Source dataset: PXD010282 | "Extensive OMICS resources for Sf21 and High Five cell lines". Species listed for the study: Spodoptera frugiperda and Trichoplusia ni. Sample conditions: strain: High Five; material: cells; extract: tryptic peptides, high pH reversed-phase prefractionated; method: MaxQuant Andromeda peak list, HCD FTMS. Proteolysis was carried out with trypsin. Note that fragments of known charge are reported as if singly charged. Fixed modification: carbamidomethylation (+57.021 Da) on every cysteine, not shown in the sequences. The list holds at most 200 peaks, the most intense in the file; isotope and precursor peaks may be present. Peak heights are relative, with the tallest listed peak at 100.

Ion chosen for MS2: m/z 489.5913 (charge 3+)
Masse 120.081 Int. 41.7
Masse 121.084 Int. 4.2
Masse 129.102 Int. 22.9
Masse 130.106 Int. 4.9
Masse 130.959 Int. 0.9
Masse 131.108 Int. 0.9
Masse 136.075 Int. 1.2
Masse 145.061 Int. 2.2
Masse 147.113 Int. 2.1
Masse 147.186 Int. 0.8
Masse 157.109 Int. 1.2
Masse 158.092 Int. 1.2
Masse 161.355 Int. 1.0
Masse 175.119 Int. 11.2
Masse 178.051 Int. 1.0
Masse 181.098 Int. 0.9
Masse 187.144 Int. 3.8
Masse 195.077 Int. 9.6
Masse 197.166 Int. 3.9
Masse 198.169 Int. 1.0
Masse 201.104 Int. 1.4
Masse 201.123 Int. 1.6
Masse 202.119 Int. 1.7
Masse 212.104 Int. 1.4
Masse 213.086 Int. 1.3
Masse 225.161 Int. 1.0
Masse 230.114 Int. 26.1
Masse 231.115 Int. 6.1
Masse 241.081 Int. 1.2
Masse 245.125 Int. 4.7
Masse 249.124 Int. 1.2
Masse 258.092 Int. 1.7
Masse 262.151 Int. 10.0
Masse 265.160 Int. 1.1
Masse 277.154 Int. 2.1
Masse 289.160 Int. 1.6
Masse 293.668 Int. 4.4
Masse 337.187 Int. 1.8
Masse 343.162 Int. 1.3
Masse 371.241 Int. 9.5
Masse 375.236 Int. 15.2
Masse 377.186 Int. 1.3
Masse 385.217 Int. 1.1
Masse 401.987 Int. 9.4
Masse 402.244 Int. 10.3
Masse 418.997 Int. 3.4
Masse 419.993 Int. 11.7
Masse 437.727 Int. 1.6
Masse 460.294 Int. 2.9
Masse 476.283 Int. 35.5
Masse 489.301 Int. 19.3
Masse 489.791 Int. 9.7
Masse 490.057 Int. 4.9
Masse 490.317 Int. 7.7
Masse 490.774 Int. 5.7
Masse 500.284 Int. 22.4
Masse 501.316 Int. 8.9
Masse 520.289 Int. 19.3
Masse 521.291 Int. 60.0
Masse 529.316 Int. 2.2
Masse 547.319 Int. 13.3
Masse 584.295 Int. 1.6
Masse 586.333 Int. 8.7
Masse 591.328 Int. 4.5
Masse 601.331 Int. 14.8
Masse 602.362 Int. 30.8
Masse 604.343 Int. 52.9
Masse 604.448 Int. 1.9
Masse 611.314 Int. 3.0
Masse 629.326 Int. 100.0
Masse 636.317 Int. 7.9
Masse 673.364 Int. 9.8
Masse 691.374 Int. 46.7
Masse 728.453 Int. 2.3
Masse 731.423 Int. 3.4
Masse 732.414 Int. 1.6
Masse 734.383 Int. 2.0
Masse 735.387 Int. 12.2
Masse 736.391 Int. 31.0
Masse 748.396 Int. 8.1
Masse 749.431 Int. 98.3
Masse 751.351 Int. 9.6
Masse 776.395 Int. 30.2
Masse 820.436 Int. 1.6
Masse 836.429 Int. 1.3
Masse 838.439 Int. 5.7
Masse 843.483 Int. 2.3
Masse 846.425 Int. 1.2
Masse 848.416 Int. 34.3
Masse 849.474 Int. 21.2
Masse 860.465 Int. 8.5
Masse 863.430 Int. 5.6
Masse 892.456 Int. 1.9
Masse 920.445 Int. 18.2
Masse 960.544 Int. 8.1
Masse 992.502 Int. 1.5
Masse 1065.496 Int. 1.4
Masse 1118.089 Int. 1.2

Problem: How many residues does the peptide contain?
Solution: 13 amino acid residues.

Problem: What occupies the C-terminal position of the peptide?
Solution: Residue: arginine (R).

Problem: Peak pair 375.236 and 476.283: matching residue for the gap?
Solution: Observed 101.047, residue mass 101.048, matched to threonine (T).

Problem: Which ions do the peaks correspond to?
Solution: y1 +R 175.119, y2 +S 262.151, y3 +I 375.236, y4 +T 476.283, y5 +A 547.319, y6 +G 604.343, y7 +S 691.374, y8 +F 838.439, b3 +RTL 371.241, b4 +E 500.284, b5 +E 629.326, b6 +F 776.395, b7 +S 863.430, b8 +G 920.445, y1-H2O 157.109, y1-NH3 158.092, y2-NH3 245.125, y5-H2O(2+) 265.160, y6-H2O 586.333, y6-H2O(2+) 293.668, y7-H2O 673.364, y7-H2O(2+) 337.187, y8-H2O 820.436, b5-H2O 611.314, a5 601.331, a6 748.396, a8 892.456, internal SG 145.061, internal IS 201.123, internal GAT-H2O 212.104, internal GAT 230.114, immonium F 120.081, immonium F iso1 121.084, internal GAT iso1 231.115

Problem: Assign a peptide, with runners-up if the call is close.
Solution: {"RTLEEFSGATISR": "99%"}